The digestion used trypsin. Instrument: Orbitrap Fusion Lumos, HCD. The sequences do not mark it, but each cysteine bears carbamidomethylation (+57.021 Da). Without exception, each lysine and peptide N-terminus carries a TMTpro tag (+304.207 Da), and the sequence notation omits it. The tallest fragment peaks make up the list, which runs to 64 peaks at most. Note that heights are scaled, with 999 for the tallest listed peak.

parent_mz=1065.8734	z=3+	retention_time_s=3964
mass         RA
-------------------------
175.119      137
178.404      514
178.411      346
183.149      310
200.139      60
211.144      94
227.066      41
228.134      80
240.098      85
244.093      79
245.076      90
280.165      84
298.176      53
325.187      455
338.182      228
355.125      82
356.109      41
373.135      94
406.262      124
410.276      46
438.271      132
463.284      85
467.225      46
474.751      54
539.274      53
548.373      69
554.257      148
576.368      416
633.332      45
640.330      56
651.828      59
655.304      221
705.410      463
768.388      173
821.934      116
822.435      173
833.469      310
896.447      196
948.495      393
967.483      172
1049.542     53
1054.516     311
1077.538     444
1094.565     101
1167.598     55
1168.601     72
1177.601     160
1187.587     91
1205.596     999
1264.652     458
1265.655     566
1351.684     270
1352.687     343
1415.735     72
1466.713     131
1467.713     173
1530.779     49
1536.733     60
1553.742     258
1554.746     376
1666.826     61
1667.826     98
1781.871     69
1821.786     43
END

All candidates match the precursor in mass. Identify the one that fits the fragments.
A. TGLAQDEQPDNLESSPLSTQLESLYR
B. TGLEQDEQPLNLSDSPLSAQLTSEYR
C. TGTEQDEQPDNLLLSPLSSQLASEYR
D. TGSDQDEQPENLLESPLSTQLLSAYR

Answer: B (TGLEQDEQPLNLSDSPLSAQLTSEYR). The b and y ions that match come to 5 for A, 24 for B, 6 for C and 4 for D.

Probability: 99%
Explained peaks: b8+ at 1205.596; y11+ isotope at 1265.655; b4+ at 705.410; y11+ at 1264.652; PLN internal at 325.187; b7+ at 1077.538; b3+ at 576.368; b6+ at 948.495; y14+ isotope at 1554.746; y12+ isotope at 1352.687; y9+ at 1054.516; PL-CO internal at 183.149; b5+ at 833.469; y12+ at 1351.684; y14+ at 1553.742; y2+ at 338.182; y5+ at 655.304; y7+ at 896.447; y6+ at 768.388; y13+ isotope at 1467.713; y8+ at 967.483; a8+ at 1177.601; y4+ at 554.257; y1+ at 175.119; PLNL internal at 438.271; y13+ at 1466.713; b1+ at 406.262; y15+ isotope at 1667.826; EQD internal at 373.135; PL internal at 211.144; b8-H2O+ at 1187.587; DE internal at 245.076; b2+ at 463.284; SPL-H2O internal at 280.165; EQD-H2O internal at 355.125; LN internal at 228.134; QD internal at 244.093; b10+ at 1415.735; y10+ isotope at 1168.601; a3+ at 548.373; y15+ at 1666.826; LN-CO internal at 200.139; PLNLSD internal at 640.330; y10+ at 1167.598; a7+ at 1049.542; SPL internal at 298.176; y3+ at 467.225; DE-H2O internal at 227.066